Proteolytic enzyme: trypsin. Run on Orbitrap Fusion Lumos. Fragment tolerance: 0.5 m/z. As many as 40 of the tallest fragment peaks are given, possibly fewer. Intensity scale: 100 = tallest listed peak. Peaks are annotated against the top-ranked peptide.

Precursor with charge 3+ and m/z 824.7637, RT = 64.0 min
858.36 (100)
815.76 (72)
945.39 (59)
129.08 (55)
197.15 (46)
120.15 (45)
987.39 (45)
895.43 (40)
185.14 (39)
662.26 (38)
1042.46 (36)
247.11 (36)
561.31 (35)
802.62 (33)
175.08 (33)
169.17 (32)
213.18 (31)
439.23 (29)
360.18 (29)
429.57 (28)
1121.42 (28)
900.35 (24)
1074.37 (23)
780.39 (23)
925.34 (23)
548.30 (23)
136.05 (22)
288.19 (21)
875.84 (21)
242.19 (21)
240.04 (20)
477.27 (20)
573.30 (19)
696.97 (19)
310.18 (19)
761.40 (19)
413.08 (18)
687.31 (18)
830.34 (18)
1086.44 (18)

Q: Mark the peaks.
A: 175.08 is y1 | 477.27 is y5 | 548.30 is y6 | 662.26 is y7 | 761.40 is y8 | 858.36 is y9 | 429.57 is y9^2 | 945.39 is y10 | 1074.37 is y11 | 213.18 is b2 | 413.08 is b8^2 | 895.43 is b9 | 780.39 is y16-18^2 | 185.14 is a2 | 1042.46 is b10 or b21^2 | 1121.42 is b23^2 or y23-18^2 | 120.15 is imm. F

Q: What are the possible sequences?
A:
  LVLKPGESAFIGADESPVNASGTGR, 99%

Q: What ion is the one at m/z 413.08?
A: For m/z 413.08, the assignment is b8^2: the first 8 residues (LVLKPGES), charge 2+.

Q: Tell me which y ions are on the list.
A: y1, y5, y6, y7, y8, y9, y10 and y11.

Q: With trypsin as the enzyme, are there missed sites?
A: There are none.